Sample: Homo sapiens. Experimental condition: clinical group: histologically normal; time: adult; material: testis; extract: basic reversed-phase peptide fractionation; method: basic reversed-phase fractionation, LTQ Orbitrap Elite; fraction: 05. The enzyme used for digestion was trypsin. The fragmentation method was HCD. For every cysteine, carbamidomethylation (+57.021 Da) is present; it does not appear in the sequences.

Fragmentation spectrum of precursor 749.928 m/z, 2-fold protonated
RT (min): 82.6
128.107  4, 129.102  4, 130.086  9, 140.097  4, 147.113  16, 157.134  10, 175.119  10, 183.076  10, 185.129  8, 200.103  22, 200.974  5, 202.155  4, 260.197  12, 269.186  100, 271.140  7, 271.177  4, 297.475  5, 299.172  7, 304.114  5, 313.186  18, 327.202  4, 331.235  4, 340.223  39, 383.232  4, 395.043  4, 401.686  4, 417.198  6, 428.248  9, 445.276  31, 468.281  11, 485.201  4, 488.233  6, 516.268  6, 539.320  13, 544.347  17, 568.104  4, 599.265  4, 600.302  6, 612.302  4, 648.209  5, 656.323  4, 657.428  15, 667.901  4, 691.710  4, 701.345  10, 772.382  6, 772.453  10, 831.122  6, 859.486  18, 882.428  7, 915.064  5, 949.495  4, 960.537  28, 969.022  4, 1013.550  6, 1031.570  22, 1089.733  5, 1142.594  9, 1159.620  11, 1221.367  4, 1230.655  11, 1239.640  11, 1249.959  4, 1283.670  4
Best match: [Acetyl]-ILAQATSDLVNAIK
Posterior probability: 99%
Elemental formula: C66H115N17O22
Protein match: Talin-1 (TLN1, Q9Y490)
Measured neutral mass: 1497.841 Da
Peak labels: 147.113 = y1, 260.197 = y2, 331.235 = y3, 445.276 = y4, 544.347 = y5, 657.428 = y6, 772.453 = y7, 859.486 = y8, 960.537 = y9, 1031.570 = y10, 1159.620 = y11, 1230.655 = y12, 269.186 = b2, 340.223 = b3, 468.281 = b4, 539.320 = b5, 1239.640 = b12, 129.102 = y1-H2O, 130.086 = y1-NH3, 428.248 = y4-NH3, 1013.550 = y10-H2O, 1142.594 = y11-NH3, 128.107 = a1, 157.134 = int(LA-CO), 185.129 = int(LA), 200.103 = int(AQ), 271.140 = int(AQA), 299.172 = int(NAI), 304.114 = int(TSD), 313.186 = int(LAQ), 327.202 = int(LVN), 417.198 = int(TSDL)